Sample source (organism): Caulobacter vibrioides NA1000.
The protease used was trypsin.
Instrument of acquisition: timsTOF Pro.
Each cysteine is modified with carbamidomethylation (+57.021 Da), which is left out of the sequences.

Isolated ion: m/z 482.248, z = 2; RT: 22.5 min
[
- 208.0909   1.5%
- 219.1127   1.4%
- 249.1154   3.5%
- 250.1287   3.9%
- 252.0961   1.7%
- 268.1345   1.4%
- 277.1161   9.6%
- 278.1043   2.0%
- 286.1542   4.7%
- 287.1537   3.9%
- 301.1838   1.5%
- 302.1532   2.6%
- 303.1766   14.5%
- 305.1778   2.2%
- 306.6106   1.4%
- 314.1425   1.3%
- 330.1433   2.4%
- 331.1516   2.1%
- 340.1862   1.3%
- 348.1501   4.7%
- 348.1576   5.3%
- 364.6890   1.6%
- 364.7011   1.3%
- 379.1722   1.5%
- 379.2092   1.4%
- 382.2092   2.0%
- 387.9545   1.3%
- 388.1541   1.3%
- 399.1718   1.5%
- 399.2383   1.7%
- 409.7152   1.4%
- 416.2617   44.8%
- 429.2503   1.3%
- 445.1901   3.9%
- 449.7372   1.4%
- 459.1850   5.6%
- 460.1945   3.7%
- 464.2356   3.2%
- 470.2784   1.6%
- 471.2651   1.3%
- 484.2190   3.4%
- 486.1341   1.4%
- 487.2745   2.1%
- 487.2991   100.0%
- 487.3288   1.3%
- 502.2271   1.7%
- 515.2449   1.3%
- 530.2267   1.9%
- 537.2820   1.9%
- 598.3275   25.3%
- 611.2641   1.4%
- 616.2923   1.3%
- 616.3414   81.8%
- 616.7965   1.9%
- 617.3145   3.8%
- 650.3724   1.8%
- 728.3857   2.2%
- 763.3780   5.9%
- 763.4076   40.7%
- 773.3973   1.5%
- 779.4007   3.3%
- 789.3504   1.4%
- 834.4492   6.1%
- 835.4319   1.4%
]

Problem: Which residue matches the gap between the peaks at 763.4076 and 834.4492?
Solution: The spacing comes out at 71.0416. That corresponds to alanine (A), residue mass 71.0371.

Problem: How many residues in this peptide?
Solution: 8 residues long.

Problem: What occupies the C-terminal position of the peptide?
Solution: Arginine, R.

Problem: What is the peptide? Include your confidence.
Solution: EAFEAIQR
Est. probability: 99%

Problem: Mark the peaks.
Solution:
219.1127 → int. AF
277.1161 → int. FE
286.1542 → y2-NH3
303.1766 → y2
330.1433 → b3-H2O
348.1576 → b3
382.2092 → y6++
399.2383 → y3-NH3
416.2617 → y3
459.1850 → b4-H2O
470.2784 → y4-NH3
487.2991 → y4
530.2267 → b5-H2O
598.3275 → y5-H2O
616.3414 → y5
763.4076 → y6
834.4492 → y7